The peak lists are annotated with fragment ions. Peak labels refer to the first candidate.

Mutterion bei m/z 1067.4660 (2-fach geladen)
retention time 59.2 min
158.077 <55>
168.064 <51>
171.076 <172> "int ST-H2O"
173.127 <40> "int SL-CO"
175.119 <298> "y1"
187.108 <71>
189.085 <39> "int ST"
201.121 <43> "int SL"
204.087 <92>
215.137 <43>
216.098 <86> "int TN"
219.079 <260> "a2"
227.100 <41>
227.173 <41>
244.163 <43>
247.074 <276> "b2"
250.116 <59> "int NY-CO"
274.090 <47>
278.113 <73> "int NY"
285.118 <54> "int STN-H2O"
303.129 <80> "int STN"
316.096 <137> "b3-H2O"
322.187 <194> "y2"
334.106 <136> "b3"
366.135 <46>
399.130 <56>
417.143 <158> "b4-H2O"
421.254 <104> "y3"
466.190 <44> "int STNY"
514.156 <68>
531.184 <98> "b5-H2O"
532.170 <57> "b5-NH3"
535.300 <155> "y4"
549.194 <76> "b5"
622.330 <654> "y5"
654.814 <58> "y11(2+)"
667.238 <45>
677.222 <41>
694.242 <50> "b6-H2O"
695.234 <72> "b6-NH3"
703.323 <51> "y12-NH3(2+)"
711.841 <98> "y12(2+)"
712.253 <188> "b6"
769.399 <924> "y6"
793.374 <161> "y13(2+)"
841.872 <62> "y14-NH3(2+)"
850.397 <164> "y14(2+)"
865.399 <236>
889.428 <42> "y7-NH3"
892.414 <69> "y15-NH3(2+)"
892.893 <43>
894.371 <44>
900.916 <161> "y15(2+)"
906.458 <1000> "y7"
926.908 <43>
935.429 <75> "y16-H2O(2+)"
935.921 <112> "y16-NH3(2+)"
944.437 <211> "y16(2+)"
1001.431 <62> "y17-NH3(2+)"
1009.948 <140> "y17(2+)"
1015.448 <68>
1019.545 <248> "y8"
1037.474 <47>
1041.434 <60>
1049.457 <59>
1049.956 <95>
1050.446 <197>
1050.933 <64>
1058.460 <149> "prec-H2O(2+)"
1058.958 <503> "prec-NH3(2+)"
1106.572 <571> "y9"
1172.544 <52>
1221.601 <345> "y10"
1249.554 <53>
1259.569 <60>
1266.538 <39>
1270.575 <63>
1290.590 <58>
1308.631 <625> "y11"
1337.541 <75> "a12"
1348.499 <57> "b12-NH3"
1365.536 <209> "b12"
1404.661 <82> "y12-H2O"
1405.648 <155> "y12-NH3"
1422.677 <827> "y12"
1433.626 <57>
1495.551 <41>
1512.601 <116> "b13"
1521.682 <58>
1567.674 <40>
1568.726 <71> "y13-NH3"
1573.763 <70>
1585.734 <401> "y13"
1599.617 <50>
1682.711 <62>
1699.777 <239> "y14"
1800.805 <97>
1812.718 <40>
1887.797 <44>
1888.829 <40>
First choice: DMSTNYNSDSLHFSNVFR (near certain, 99%)
PTMs: none
Error: -2.2 ppm
Share of listed intensity explained: 82%
Source protein: Apolipoprotein B-100 (APOB, P04114)
Precursor neutral mass: 2132.917 Da
Cleavage: one end was not made by the enzyme

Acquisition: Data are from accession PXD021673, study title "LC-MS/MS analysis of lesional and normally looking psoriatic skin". The sample analysed here came from Homo sapiens. Punch biopsies homogenised in liquid nitrogen, SDC lysis with TCEP/chloroacetamide, trypsin digestion, SDB-RPS StageTip cleanup; nano-LC on C18 column (55 min gradient), Q Exactive Plus DDA with HCD, label-free MaxQuant quantification. Experimental condition: material: healthy skin; clinical group: healthy volunteer. Proteolysis: trypsin. Dissociation method: HCD.